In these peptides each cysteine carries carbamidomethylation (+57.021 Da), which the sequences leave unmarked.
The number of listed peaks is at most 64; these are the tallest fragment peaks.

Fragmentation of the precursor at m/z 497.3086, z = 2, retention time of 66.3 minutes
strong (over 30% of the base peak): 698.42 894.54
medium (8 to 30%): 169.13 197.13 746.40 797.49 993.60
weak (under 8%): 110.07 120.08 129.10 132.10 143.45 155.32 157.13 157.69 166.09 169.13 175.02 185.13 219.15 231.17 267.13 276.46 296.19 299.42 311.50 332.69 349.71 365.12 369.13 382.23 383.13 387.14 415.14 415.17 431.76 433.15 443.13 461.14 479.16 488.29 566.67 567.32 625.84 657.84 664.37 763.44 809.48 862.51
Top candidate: VPVPRVDVL [secure]
Modified residues: none | Molecular formula: C46H80N12O12 | Matched intensity: 73% | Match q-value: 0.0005 | Measured neutral mass: 992.603 Da | Order taken from the database: P4-D7
Peak labels:
y6 698.42
y8 894.54
y7 797.49
b2 197.13
a2 169.13
p 993.60
b7 763.44
b7^2 382.23
y1 132.10
b8 862.51
int. PVPRVD 664.37
int. PRVDV 567.32
b3 296.19
y6^2 349.71
b8^2 431.76
y2 231.17

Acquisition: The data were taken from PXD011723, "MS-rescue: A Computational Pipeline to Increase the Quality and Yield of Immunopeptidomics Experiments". Species of origin: Homo sapiens. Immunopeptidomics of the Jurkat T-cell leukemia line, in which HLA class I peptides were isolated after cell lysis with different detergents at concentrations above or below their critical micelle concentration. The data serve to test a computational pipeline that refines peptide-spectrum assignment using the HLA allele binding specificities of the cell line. No protease digestion was performed before the peptides were measured. Source instrument: Orbitrap Fusion Lumos.